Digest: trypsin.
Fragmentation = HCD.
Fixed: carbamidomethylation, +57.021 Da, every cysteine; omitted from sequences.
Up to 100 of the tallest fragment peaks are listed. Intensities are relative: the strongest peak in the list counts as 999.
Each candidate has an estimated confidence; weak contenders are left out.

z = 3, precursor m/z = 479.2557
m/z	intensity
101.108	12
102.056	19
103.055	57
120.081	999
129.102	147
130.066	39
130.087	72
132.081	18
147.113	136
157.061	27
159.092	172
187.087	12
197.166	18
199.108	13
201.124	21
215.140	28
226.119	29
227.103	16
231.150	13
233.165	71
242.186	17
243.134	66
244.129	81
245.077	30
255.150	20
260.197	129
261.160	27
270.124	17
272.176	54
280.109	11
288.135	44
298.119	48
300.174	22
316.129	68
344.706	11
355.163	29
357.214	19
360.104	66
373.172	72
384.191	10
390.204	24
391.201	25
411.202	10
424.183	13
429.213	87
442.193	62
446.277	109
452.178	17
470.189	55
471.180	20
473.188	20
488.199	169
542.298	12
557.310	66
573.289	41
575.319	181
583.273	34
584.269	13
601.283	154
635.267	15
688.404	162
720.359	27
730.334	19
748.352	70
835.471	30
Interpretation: KDEDLFIEWLK
Confidence in the match: 0.99
PTMs: none
Elemental formula: C68H102N14O20
Calculated monoisotopic mass: 1434.7395 Da
Matched intensity: 88%
Bonds covered: 9 of 10
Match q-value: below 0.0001
Precursor neutral mass: 1434.745 Da
Order taken from the database: K1-D2
Fragment matches: {"101.108": "a1+", "102.056": "imm E", "120.081": "imm F", "129.102": "y1-H2O+", "130.087": "y1-NH3+", "147.113": "y1+", "159.092": "imm W", "187.087": "b3++", "215.140": "internal IE-CO", "226.119": "b2-H2O+", "227.103": "b2-NH3+", "233.165": "internal LF-CO", "242.186": "y2-H2O+", "243.134": "internal IE", "244.129": "b2+", "245.077": "internal DE", "260.197": "y2+", "261.160": "internal LF", "288.135": "internal EW-CO", "298.119": "internal EW-H2O", "316.129": "internal EW", "344.706": "y5++", "355.163": "b3-H2O+", "360.104": "internal DED", "373.172": "b3+", "390.204": "internal FIE", "411.202": "internal IEW-H2O", "429.213": "internal IEW", "446.277": "y3+", "470.189": "b4-H2O+", "473.188": "internal DEDL", "488.199": "b4+", "542.298": "internal IEWL", "557.310": "y4-H2O+", "573.289": "a5+", "575.319": "y4+", "583.273": "b5-H2O+", "601.283": "b5+", "688.404": "y5+", "720.359": "a6+", "730.334": "b6-H2O+", "748.352": "b6+", "835.471": "y6+"}